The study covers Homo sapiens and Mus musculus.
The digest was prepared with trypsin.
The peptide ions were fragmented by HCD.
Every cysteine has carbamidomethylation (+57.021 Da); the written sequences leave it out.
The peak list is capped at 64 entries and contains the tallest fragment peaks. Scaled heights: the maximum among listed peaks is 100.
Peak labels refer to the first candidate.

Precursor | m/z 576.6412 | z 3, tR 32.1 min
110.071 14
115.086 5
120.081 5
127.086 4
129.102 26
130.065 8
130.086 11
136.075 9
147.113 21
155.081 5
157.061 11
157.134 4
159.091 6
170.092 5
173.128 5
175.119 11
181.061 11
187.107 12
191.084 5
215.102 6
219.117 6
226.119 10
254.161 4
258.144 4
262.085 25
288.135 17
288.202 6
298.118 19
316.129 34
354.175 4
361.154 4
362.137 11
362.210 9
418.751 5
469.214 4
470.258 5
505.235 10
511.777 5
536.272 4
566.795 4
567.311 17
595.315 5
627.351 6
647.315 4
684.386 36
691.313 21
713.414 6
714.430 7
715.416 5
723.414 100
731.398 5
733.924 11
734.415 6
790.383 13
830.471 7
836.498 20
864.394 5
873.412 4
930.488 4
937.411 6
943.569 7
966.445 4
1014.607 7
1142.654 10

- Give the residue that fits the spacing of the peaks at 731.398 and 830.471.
  The separation is 99.073, consistent with valine (V) at residue mass 99.068.

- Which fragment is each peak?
  y1 (147.113), y6 (731.398), y7 (830.471), y8 (943.569), y9 (1014.607), y10 (1142.654), y12^2 (684.386), y13^2 (733.924), b2 (262.085), b3 (361.154), y1-H2O (129.102), y1-NH3 (130.086), y2-H2O (258.144), y11-NH3^2 (627.351), internal PQQ (354.175)

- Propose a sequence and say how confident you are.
  1. NM(+15.99)VPQQALVIREGEK, 99%